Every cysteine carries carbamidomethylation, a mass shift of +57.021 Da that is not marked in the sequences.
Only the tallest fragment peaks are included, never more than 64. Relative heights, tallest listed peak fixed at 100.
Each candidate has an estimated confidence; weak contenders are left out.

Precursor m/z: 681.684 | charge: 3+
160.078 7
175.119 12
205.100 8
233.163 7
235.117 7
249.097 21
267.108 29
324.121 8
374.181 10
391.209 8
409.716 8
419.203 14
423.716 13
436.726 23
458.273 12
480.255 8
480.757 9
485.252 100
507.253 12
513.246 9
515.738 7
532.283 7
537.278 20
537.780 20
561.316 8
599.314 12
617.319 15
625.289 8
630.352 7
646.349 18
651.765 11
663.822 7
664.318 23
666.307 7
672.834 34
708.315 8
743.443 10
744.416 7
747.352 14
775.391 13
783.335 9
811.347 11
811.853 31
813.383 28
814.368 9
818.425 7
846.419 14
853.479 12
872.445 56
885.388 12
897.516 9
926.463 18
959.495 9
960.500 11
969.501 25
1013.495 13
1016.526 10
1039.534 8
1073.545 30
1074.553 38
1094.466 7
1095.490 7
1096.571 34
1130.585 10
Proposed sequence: LFDHPHVLNPPESTPVSR isolated at M+1
Conf.: probable
Explained intensity: 49%
Measured neutral mass: 2042.030 Da (M+1 peak)
Stretches of unproven order: L1-H4, P5-H6, S13-T14, P15-S17
Interpreted peaks: y1 = 175.119, a2 = 233.163, b6++ = 374.181, b7++ = 423.716, y8++ = 436.726, y4 = 458.273, b8++ = 480.255, b8++ isotope = 480.757, y9++ = 485.252, b4 = 513.246, b9++ = 537.278, b9++ isotope = 537.780, internal-PHVLN = 561.316, y6 = 646.349, b6 = 747.352, y7 = 775.391, a7 = 818.425, b7 = 846.419, y8 = 872.445, b8 = 959.495, b8 isotope = 960.500, y9 = 969.501, b9 = 1073.545, b9 isotope = 1074.553

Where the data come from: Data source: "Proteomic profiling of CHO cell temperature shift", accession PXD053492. The sample derives from Cricetulus griseus. Recorded for this sample: strain: CHO-K1 (monoclonal antibody producing); material: cells; medium: SFM-II; treatment: temperature shift to 31 °C. The peptides result from digestion with trypsin. Setup: Orbitrap Eclipse, HCD.